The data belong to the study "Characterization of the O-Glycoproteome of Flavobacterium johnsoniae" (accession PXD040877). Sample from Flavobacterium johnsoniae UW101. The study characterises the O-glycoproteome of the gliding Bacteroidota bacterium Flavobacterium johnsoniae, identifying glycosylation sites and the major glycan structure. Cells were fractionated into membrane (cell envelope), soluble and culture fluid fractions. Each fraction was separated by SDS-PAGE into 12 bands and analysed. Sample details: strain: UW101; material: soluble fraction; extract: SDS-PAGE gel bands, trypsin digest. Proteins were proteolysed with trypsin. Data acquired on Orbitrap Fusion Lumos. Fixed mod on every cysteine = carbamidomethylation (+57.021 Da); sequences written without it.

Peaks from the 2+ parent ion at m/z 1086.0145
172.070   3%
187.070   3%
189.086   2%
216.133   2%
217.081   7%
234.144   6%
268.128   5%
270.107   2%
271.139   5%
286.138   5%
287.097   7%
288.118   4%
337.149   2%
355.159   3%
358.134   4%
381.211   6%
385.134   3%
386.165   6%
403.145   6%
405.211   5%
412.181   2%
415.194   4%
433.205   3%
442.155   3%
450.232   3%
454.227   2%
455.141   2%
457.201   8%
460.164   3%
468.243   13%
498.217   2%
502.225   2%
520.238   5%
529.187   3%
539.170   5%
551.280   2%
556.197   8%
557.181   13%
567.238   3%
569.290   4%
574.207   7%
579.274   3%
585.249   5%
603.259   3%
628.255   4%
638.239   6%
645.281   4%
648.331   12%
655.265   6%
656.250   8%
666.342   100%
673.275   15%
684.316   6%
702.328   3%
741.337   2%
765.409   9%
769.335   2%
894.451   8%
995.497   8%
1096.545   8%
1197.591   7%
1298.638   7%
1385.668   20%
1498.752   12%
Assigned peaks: no assignments
Proposed sequence: none found
Precursor neutral mass: 2170.014 Da